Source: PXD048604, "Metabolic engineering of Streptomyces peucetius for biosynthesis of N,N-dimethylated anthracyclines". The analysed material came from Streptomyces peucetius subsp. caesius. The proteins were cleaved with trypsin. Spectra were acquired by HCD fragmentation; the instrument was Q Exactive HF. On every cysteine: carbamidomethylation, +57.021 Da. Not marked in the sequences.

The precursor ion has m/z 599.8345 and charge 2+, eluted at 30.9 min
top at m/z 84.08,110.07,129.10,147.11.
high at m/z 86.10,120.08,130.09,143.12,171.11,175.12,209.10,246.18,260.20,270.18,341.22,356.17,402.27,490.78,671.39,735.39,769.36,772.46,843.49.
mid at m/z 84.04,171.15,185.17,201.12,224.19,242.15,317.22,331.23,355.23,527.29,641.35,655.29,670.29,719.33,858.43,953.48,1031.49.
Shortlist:
1. FAHAGGEVLAVK (0.99)
PTMs: none
Chemical formula: C55H87N15O15
Calculated monoisotopic mass: 1197.6506 Da
Error: +3.2 ppm
Matched intensity: 70%
Backbone bonds with an ion: 8 of 11
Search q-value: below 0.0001
Labelled peaks: 84.04 immonium E-H2O, 84.08 immonium K-NH3, 86.10 immonium L/I, 110.07 immonium H, 120.08 immonium F, 129.10 y1-H2O, 130.09 y1-NH3, 143.12 int(AV-CO), 147.11 y1, 171.11 int(AV), 209.10 int(AH), 246.18 y2, 317.22 y3, 356.17 b3, 490.78 y10^2+, 670.29 b7, 769.36 b8, 772.46 y8, 843.49 y9, 953.48 b10